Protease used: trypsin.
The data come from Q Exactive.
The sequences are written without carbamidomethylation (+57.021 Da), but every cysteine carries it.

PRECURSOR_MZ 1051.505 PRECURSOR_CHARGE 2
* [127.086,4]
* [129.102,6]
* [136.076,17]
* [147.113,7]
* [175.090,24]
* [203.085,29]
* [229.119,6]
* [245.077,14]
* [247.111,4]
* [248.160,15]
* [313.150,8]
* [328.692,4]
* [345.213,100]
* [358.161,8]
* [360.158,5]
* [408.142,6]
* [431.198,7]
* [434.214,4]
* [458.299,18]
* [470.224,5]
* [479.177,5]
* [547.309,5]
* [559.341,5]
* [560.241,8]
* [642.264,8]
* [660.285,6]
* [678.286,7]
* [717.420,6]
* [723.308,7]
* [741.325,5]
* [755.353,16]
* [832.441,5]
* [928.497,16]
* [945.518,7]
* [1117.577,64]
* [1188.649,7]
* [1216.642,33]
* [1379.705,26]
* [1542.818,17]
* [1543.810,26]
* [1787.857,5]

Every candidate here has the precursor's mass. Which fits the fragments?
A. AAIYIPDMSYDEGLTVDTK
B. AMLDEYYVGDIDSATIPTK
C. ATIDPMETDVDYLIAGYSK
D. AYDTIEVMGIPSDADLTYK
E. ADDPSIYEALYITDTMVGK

(B)
Tally of matched b and y ions: 2 for A, 15 for B, 1 for C, 1 for D and 1 for E.

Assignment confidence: 99%
Peak identities: y3 = 345.213; y11 = 1117.577; y12 = 1216.642; b2 = 203.085; y13 = 1379.705; a2 = 175.090; y4 = 458.299; Y immonium = 136.076; y9-NH3 = 928.497; y2 = 248.160; internal DE = 245.077; internal LDE = 358.161; b5 = 560.241; y1 = 147.113; b4 = 431.198; b6 = 723.308; y9 = 945.518; internal LD = 229.119; internal DEY = 408.142; y7 = 717.420; y1-H2O = 129.102; y5 = 559.341; y8 = 832.441; internal MLD = 360.158